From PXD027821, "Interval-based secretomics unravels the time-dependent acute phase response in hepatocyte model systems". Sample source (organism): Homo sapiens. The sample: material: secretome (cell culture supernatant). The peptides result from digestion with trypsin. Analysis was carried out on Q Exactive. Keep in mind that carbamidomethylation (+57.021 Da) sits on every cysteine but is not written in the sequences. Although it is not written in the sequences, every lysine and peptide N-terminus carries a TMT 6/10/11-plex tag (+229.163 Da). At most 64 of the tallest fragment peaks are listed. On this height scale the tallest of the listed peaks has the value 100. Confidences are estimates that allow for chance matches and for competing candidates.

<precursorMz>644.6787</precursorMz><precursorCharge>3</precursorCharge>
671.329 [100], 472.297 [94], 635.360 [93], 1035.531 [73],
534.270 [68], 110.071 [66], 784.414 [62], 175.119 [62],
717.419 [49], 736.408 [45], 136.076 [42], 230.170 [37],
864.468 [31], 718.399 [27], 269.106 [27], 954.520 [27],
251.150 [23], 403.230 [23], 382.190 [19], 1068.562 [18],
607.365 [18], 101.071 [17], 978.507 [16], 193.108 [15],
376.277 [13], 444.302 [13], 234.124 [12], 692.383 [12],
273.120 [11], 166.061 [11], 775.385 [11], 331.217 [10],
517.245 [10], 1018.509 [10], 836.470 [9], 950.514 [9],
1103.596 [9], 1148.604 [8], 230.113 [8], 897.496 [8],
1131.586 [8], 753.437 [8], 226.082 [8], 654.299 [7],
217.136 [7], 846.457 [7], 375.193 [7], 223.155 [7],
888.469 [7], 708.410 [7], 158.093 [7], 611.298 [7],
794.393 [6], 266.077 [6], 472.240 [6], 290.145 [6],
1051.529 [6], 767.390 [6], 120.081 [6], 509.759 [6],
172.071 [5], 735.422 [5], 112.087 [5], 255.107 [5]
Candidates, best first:
  ELYTQNGILHMLDR - almost certain, 99%
Molecular formula: C82[13C]4H139N22[15N]O25S | Precursor mass error: +0.3 ppm | Backbone bonds with an ion: 12 of 13 | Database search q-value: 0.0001 | From protein: RNA polymerase II subunit A C-terminal domain phosphatase SSU72 (SSU72, Q9NP77) | Protein positions: 74-87 | Species: Homo sapiens | Observed mass: 1931.014 Da | Residues whose order the peaks leave open: E1-L2
Fragment assignments:
175.119  y1
290.145  y2
403.230  y3
534.270  y4
671.329  y5
784.414  y6
897.496  y7
954.520  y8
1068.562  y9
472.297  b2
635.360  b3
736.408  b4
864.468  b5
978.507  b6
1035.531  b7
1148.604  b8
158.093  y1-NH3
273.120  y2-NH3
517.245  y4-NH3
654.299  y5-NH3
767.390  y6-NH3
1051.529  y9-NH3
718.399  b4-H2O
846.457  b5-H2O
1018.509  b7-NH3
1131.586  b8-NH3
331.217  a1
444.302  a2
607.365  a3
708.410  a4
836.470  a5
950.514  a6
172.071  internal NG
223.155  internal LH-CO
230.113  internal TQ
251.150  internal LH
269.106  internal HM
382.190  internal LHM
101.071  Imm-Q
110.071  Imm-H
112.087  Imm-R-NH3
136.076  Imm-Y
230.170  intact tag